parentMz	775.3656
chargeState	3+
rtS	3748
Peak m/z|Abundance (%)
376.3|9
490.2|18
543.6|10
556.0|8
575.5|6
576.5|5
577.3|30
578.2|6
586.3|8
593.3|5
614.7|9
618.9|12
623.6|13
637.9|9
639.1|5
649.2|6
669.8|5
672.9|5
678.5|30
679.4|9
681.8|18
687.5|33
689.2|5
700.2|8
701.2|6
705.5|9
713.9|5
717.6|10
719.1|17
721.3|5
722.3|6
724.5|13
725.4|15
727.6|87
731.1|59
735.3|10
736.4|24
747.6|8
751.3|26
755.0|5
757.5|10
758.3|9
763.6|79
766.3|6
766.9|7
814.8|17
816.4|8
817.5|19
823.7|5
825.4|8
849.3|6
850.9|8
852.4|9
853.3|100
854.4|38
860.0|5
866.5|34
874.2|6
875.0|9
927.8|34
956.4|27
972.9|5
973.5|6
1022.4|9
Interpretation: [+229.1629]-VTFFEPGS[+79.9663]GDENGTSNK[+229.1629] (prob. 0.95)
Modified residues: a TMT 6/10/11-plex tag on the N-terminus, phosphorylation on S8 and a TMT 6/10/11-plex tag on K17
Mass error: -1.1 ppm
Explained intensity: 32%
Cleavages seen: 7 of 16
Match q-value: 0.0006
Species: Homo sapiens
Neutral mass: 2323.075 Da
Ions assigned: y1 +K[+229.1629] 376.3 | y2 +N 490.2 | y4 +TS 678.5 | y5 +G 735.3 | y6 +N 849.3 | y12 2+ 736.4 | b4 724.5 | b5 +E 853.3 | b13-H2O 2+ 814.8 | y3 or b3 577.3 | y12-H3PO4 2+ or y11 2+ 687.5 | y4 M+1 679.4 | b5 M+1 854.4

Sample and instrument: The specimen is from Homo sapiens. Sample details: strain: HEK293T; material: cells; extract: phosphopeptide enrichment (Fe-NTA); fraction: 6. Protease: trypsin. Mass spectrometer Orbitrap Fusion Lumos, fragmentation CID. Fragment tolerance: 0.5 m/z.